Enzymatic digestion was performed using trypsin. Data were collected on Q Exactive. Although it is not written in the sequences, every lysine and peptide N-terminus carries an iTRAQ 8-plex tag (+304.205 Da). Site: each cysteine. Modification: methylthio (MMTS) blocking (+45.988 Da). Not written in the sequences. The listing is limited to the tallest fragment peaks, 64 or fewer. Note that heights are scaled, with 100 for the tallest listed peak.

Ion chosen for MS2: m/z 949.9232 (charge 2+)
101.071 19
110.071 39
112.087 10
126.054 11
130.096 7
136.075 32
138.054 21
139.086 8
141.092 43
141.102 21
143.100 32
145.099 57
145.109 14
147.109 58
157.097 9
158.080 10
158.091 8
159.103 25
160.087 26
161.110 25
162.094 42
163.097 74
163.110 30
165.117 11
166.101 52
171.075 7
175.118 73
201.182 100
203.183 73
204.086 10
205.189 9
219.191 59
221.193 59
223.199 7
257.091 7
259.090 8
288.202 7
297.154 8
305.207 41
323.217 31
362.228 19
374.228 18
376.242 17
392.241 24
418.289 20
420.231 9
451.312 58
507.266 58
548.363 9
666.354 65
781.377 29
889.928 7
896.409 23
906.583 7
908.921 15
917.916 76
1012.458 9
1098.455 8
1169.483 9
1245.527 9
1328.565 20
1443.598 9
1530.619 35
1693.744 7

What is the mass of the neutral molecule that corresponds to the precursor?
The m/z less the proton mass (1.00728), all multiplied by 2, is 1897.832 Da.

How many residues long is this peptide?
14 residues.

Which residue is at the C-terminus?
Arginine, i.e. R.

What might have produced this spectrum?
- SDM(+15.99)FSDDDSFGSLR (99%)

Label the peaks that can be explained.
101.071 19 unknown
110.071 39 unknown
112.087 10 imm R-NH3
126.054 11 unknown
130.096 7 unknown
136.075 32 unknown
138.054 21 unknown
139.086 8 unknown
141.092 43 unknown
141.102 21 unknown
143.100 32 unknown
145.099 57 unknown
145.109 14 unknown
147.109 58 unknown
157.097 9 unknown
158.080 10 unknown
158.091 8 y1-NH3
159.103 25 unknown
160.087 26 unknown
161.110 25 unknown
162.094 42 unknown
163.097 74 unknown
163.110 30 unknown
165.117 11 unknown
166.101 52 unknown
171.075 7 unknown
175.118 73 y1
201.182 100 unknown
203.183 73 unknown
204.086 10 unknown
205.189 9 unknown
219.191 59 unknown
221.193 59 unknown
223.199 7 unknown
257.091 7 unknown
259.090 8 unknown
288.202 7 y2
297.154 8 unknown
305.207 41 unknown
323.217 31 unknown
362.228 19 unknown
374.228 18 unknown
376.242 17 unknown
392.241 24 b1
418.289 20 unknown
420.231 9 unknown
451.312 58 unknown
507.266 58 b2
548.363 9 unknown
666.354 65 y6
781.377 29 y7
889.928 7 unknown
896.409 23 y8
906.583 7 unknown
908.921 15 unknown
917.916 76 p-CH4SO 2+
1012.458 9 unknown
1098.455 8 y10
1169.483 9 b8-CH4SO
1245.527 9 y11
1328.565 20 y12-CH4SO
1443.598 9 y13-CH4SO
1530.619 35 unknown
1693.744 7 unknown

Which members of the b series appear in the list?
b1 and b2.

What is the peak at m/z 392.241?
The peak at m/z 392.241 is b1: the first residue (S), charge 1+.